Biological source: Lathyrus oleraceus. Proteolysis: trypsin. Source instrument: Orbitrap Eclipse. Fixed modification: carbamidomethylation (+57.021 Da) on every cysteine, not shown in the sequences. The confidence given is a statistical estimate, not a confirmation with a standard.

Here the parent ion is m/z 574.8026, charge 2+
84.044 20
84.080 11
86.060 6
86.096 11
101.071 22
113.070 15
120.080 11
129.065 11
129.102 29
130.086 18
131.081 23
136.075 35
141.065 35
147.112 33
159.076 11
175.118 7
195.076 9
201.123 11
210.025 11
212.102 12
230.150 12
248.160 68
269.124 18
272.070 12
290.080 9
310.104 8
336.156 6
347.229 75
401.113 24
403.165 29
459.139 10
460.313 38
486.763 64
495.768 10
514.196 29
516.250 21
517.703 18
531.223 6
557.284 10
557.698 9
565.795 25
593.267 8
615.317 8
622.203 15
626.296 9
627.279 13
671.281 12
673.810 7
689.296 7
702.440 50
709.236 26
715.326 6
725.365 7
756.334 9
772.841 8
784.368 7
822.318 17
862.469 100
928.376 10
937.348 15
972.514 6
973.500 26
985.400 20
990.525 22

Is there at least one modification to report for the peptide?
No, there is none to report.

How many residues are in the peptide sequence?
The peptide is 10 residues long.

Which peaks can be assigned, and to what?
mz,ion
147.112,y1 +K
248.160,y2 +T
347.229,y3 +V
460.313,y4 +I
702.440,y6 +EL
862.469,y7 +C
990.525,y8 +Q
495.768,y8²⁺
159.076,b2 +GT
689.296,b6
129.102,y1-H2O
130.086,y1-NH3
230.150,y2-H2O
972.514,y8-H2O
973.500,y8-NH3
486.763,y8-H2O²⁺
141.065,b2-H2O
269.124,b3-H2O
671.281,b6-H2O
784.368,b7-H2O
131.081,a2
565.795,precursor-H2O²⁺
201.123,internal-VT
272.070,internal-CE-H2O
290.080,internal-CE
403.165,internal-CEL
516.250,internal-CELI
531.223,internal-QCEL
84.044,Imm-E-H2O
84.080,Imm-K-NH3
86.096,Imm-L/I
101.071,Imm-Q

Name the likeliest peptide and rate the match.
GTQCELIVTK [99%]